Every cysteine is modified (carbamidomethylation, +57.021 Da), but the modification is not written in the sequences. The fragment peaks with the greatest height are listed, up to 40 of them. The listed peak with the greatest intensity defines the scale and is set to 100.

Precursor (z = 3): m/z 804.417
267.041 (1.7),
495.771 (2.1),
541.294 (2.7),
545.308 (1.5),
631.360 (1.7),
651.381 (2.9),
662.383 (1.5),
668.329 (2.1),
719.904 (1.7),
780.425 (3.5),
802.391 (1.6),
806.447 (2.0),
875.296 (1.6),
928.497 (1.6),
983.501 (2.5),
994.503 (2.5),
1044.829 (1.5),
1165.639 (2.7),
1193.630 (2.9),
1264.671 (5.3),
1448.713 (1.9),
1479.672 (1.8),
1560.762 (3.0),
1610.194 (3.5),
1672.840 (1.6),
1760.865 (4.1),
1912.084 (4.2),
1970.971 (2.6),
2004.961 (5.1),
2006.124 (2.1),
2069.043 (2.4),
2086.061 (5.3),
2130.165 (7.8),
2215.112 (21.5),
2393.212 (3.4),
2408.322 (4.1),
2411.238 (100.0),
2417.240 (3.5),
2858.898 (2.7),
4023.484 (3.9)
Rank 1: PVEVNTVLHGFAGYFETVLYR, 0.90
Elemental formula: C114H167N27O31 | Monoisotopic mass: 2410.2321 Da | Intensity explained: 66% | Backbone bonds with an ion: 7 of 20 | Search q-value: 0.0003 | Protein's organism: Mus musculus | Observed mass: 2410.229 Da
Assigned peaks:
2411.238: precursor
2215.112: y19
2086.061: y18
1264.671: b12
1760.865: b16
780.425: y6
651.381: y5
1193.630: b11
1165.639: a11
2069.043: y18-NH3
1672.840: y14

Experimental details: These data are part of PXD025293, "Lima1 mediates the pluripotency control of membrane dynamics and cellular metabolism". The analysed material came from Mus musculus. The sample: treatment: proximity-dependent biotinylation of Lima1 interactors; extract: anti-biotin antibody enrichment of biotinylated peptides. Proteins were proteolysed with trypsin. Instrument used: timsTOF Pro. The software merged each recognised isotope cluster into one peak at charge 1.